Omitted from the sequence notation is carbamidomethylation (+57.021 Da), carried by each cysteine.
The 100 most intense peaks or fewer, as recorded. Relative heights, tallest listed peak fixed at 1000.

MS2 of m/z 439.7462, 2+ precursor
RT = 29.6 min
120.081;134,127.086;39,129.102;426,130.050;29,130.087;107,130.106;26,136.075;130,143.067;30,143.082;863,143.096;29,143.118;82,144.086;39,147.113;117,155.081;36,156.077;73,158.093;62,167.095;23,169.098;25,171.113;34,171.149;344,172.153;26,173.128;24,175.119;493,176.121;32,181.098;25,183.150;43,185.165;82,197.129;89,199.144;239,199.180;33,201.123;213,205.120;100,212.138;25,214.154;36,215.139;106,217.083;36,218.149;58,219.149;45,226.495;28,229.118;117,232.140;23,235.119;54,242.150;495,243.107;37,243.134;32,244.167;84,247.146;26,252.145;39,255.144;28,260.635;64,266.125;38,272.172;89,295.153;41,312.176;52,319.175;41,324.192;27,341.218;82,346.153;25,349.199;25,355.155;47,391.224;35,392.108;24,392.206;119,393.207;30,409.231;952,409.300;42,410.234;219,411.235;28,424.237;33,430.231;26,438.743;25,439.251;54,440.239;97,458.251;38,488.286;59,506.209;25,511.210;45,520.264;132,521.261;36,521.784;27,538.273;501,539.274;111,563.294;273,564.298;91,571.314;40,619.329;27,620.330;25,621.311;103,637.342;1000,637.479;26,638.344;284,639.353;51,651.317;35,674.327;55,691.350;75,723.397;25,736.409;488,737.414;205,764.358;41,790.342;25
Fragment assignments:
175.119 y1 +R
312.176 y2 +H
409.231 y3 +P
538.273 y4 +E
637.342 y5 +V
319.175 y5 2+
736.409 y6 +V
143.082 b1 +(carb)-V
242.150 b2 +V
341.218 b3 +V
158.093 y1-NH3
295.153 y2-NH3
392.206 y3-NH3
520.264 y4-H2O
260.635 y4-H2O 2+
619.329 y5-H2O
214.154 a2
171.149 int. VV-CO
199.144 int. VV
201.123 int. VE-CO
229.118 int. VE
235.119 int. PH
144.086 b1 13C
172.153 int. VV-CO 13C
176.121 y1 13C
393.207 y3-NH3 13C
410.234 y3 13C
411.235 y3 13C2
539.274 y4 13C
638.344 y5 13C
639.353 y5 13C2
737.414 y6 13C
Peptide candidates: {"(carb)-VVVEPHR": "90%"}
Modifications: carbamylation on the N-terminus
Elemental formula: C38H63N13O11
Calculated monoisotopic mass: 877.4770 Da
Precursor error: +1.0 ppm
Intensity explained: 65%
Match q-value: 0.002
Neutral mass: 877.478 Da

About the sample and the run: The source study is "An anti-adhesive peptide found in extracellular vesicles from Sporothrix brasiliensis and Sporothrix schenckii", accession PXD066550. This sample is of Sporothrix sp. origin. Digestion was done with trypsin. Mass spectrometer: Orbitrap Exploris 480. Fragmentation method: HCD.